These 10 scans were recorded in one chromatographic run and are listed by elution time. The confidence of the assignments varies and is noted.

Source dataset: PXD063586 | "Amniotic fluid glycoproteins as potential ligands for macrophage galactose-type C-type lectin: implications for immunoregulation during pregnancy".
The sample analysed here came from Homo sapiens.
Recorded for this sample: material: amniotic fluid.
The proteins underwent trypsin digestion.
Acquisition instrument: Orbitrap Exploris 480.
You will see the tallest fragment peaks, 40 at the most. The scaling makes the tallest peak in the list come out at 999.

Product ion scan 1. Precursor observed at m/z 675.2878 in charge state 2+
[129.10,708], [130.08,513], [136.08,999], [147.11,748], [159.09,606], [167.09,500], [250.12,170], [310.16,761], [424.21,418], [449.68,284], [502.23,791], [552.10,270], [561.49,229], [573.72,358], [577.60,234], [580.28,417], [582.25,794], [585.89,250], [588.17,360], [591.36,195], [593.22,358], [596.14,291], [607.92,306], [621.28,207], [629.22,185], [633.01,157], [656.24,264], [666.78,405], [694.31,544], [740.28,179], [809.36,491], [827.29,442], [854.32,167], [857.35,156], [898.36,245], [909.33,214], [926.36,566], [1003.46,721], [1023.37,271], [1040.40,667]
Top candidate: WC(+57.02)H(+57.02)DNGVNYK
How sure: 0.60
Other possibilities: WC(+57.02)HD(+57.02)NGVNYK - 0.10
Same sequence; the site is what is uncertain.
Peak assignments (best match):
* 136.08 = Imm-Y
* 582.25 = y9²⁺
* 502.23 = y8²⁺
* 147.11 = y1
* 1003.46 = y8
* 129.10 = y1-H2O
* 1040.40 = b8
* 159.09 = Imm-W
* 926.36 = b7
* 827.29 = b6
* 424.21 = y3
* 666.78 = precursor-NH3²⁺
* 1023.37 = b8-NH3
* 656.24 = b4
* 898.36 = a7
* 909.33 = b7-NH3

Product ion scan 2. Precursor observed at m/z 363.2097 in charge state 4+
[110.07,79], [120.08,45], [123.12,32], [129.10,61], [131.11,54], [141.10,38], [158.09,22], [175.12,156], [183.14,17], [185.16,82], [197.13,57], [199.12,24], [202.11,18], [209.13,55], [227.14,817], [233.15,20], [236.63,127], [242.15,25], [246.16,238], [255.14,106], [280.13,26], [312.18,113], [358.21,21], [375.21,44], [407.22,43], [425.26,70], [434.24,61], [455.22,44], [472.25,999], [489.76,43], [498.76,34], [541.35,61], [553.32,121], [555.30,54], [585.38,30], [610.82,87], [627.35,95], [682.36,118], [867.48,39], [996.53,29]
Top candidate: VLQIEK(+57.02)EGAIHR
How sure: 0.75
Peak assignments:
* 175.12 = y1
* 553.32 = y5
* 682.36 = y6
* 610.82 = y10-NH3²⁺
* 185.16 = a2
* 425.26 = y3
* 434.24 = y7²⁺
* 555.30 = y9²⁺
* 489.76 = y8-H2O²⁺
* 867.48 = y7
* 498.76 = y8²⁺
* 996.53 = y8
* 242.15 = int. GAI
* 158.09 = y1-NH3

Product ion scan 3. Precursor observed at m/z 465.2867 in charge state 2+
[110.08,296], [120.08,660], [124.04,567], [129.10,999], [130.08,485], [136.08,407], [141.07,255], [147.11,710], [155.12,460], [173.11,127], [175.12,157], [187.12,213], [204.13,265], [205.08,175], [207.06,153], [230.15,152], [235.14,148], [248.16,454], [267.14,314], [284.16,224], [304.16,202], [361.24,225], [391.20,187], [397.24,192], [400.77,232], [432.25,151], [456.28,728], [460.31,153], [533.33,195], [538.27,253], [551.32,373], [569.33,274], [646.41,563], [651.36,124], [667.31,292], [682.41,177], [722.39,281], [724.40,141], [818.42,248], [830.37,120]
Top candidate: (+26.02)-EKLTALTK
How sure: 0.90
PTMs: an acetaldehyde adduct on the N-terminus | From protein: Apolipoprotein B-100 (APOB, P04114)
Peak assignments:
* 456.28 = precursor-H2O²⁺
* 147.11 = y1
* 646.41 = y6
* 248.16 = y2
* 551.32 = b5-H2O
* 267.14 = b2-NH3
* 569.33 = b5
* 361.24 = y3
* 284.16 = b2
* 533.33 = y5
* 397.24 = b3
* 682.41 = b6

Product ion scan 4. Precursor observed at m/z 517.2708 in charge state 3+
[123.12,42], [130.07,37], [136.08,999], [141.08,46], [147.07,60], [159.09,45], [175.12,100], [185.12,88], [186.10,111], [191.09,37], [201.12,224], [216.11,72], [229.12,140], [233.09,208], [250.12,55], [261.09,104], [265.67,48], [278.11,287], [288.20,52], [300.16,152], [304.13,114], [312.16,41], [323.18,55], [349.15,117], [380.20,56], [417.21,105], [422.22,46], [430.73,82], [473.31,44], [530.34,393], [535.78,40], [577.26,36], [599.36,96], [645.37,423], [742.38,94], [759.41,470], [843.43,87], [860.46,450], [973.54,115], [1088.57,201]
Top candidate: YNALDLTNNGK(+58.01)LR
How sure: 0.70
Peak assignments:
* 136.08 = Imm-Y
* 759.41 = y6
* 860.46 = y7
* 645.37 = y5
* 278.11 = b2
* 201.12 = int. LD-CO
* 1088.57 = y9
* 300.16 = int. ALD
* 229.12 = int. LD
* 349.15 = b3
* 973.54 = y8
* 261.09 = b2-NH3
* 175.12 = y1
* 742.38 = y6-NH3
* 843.43 = y7-NH3
* 430.73 = y7²⁺
* 250.12 = a2
* 288.20 = y2
* 422.22 = y7-NH3²⁺
* 535.78 = y9-H2O²⁺
* 577.26 = b5

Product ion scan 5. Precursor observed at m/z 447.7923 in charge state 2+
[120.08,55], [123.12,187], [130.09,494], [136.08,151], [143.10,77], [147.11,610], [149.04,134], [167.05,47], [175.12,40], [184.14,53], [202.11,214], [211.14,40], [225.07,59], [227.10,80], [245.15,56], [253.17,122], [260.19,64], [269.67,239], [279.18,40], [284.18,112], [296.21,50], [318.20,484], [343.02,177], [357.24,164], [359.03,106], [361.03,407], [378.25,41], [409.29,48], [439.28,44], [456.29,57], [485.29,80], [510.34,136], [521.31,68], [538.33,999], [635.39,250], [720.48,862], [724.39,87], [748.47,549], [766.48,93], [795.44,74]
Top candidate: (+26.02)-LRLEPLK
How sure: 0.80
Peak assignments:
* 538.33 = b4
* 720.48 = a6
* 147.11 = y1
* 748.47 = b6
* 130.09 = y1-NH3
* 318.20 = b5²⁺
* 635.39 = b5
* 269.67 = b4²⁺
* 510.34 = a4
* 227.10 = int. EP
* 521.31 = b4-NH3
* 260.19 = y2
* 296.21 = b2
* 409.29 = b3
* 439.28 = precursor-NH3²⁺
* 211.14 = int. PL
* 279.18 = b2-NH3

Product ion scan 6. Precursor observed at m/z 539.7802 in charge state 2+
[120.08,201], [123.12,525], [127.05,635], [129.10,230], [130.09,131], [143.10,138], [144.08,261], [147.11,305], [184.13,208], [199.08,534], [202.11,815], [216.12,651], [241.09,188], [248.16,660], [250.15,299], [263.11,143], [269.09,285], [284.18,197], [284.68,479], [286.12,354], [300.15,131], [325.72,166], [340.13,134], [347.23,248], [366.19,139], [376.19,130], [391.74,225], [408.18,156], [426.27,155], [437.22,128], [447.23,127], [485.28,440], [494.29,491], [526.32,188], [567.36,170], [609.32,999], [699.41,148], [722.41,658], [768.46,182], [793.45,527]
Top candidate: (+57.02)-NNALDFVTK
How sure: 0.55
Peak assignments:
* 609.32 = y5
* 248.16 = y2
* 722.41 = y6
* 793.45 = y7
* 494.29 = y4
* 286.12 = b2
* 147.11 = y1
* 269.09 = b2-NH3
* 144.08 = a1
* 347.23 = y3
* 129.10 = y1-H2O
* 120.08 = Imm-F
* 340.13 = b3-NH3
* 300.15 = int. ALD
* 130.09 = y1-NH3
* 376.19 = int. LDF

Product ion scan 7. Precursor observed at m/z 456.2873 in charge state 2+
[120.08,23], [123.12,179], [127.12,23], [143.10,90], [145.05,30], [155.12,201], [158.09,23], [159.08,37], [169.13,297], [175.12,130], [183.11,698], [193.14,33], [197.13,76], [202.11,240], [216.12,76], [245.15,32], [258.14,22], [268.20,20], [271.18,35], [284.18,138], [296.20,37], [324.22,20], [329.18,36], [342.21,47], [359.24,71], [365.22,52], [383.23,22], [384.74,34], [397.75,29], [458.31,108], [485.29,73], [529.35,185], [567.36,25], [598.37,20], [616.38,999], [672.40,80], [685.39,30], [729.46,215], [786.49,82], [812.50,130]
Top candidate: (+26.02)-VGISAVALR
How sure: 0.85
PTMs: an acetaldehyde adduct on the N-terminus | From protein: Pappalysin-2 (PAPPA2, Q9BXP8)
Peak assignments:
* 616.38 = y6
* 183.11 = b2
* 729.46 = y7
* 155.12 = a2
* 529.35 = y5
* 175.12 = y1
* 458.31 = y4
* 786.49 = y8
* 359.24 = y3
* 365.22 = b4-H2O
* 342.21 = y3-NH3
* 159.08 = int. SA
* 296.20 = b3
* 329.18 = int. GISA
* 271.18 = y2-NH3
* 384.74 = y8-H2O²⁺
* 158.09 = y1-NH3
* 258.14 = int. GIS
* 383.23 = b4
* 268.20 = a3
* 598.37 = y6-H2O

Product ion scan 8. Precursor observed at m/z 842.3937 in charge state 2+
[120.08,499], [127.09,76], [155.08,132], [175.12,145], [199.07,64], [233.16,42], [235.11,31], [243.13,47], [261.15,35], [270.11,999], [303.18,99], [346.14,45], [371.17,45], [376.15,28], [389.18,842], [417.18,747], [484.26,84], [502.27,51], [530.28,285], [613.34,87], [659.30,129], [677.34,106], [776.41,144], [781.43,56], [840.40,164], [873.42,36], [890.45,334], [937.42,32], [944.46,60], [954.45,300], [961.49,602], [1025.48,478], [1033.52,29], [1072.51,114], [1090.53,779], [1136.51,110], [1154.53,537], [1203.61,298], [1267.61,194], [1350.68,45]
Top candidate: (+26.02)-AGDFLEANYM(+15.99)NLQR
How sure: 0.85
PTMs: an acetaldehyde adduct on the N-terminus and oxidation on M10 | From protein: Complement C3 (C3, P01024)
Peak assignments:
* 270.11 = b3
* 389.18 = a4
* 1090.53 = y9-CH4SO
* 417.18 = b4
* 961.49 = y8-CH4SO
* 1154.53 = y9
* 120.08 = Imm-F
* 1025.48 = y8
* 890.45 = y7-CH4SO
* 954.45 = y7
* 1203.61 = y10-CH4SO
* 1267.61 = y10
* 840.40 = y6
* 175.12 = y1
* 776.41 = y6-CH4SO
* 155.08 = b2
* 659.30 = b6
* 1136.51 = y9-H2O
* 677.34 = y5
* 303.18 = y2
* 613.34 = y5-CH4SO
* 127.09 = a2
* 243.13 = int. LE
* 1350.68 = y11-CH4SO
* 937.42 = y7-NH3

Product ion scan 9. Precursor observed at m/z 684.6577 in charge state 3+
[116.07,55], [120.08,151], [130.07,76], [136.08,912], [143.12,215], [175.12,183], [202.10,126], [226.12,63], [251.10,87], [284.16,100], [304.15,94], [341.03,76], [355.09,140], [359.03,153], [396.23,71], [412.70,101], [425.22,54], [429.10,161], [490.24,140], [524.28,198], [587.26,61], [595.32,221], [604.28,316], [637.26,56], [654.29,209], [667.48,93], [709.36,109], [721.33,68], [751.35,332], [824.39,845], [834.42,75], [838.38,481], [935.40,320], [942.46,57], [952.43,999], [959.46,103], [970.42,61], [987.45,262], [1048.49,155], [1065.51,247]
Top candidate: (+57.02)-LPQQANDYLNSFNWER
How sure: 0.70
Peak assignments:
* 952.43 = y7
* 136.08 = Imm-Y
* 824.39 = b7
* 838.38 = y6
* 751.35 = y5
* 935.40 = y7-NH3
* 604.28 = y4
* 987.45 = b8
* 1065.51 = y8
* 595.32 = b5
* 143.12 = a1
* 654.29 = int. PQQAND
* 524.28 = b4
* 175.12 = y1
* 1048.49 = y8-NH3
* 120.08 = Imm-F
* 490.24 = y3
* 709.36 = b6
* 959.46 = a8
* 396.23 = b3
* 226.12 = int. PQ
* 587.26 = y4-NH3
* 970.42 = b8-NH3
* 425.22 = int. PQQA

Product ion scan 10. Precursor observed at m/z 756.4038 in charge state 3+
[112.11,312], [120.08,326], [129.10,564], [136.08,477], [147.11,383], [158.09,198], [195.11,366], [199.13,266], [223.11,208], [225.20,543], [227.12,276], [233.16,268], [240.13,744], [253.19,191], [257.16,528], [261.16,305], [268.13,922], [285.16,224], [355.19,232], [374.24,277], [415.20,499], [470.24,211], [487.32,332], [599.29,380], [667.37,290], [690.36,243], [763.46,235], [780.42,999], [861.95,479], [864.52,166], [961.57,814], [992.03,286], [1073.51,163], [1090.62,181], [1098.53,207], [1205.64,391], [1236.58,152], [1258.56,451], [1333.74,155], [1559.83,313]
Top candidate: (+57.02)-QVFLYPEKDEPTYILNIK
How sure: 0.30
Peak assignments:
* 780.42 = y13²⁺
* 268.13 = b2-NH3
* 961.57 = y8
* 257.16 = a2
* 415.20 = b3-NH3
* 861.95 = y14²⁺
* 136.08 = Imm-Y
* 1205.64 = y10
* 487.32 = y4
* 120.08 = Imm-F
* 1559.83 = y13
* 667.37 = y11²⁺
* 992.03 = y16²⁺
* 374.24 = y3
* 690.36 = b5-H2O
* 355.19 = int. PEK
* 285.16 = b2
* 158.09 = a1
* 1090.62 = y9
* 864.52 = y7
* 1333.74 = y11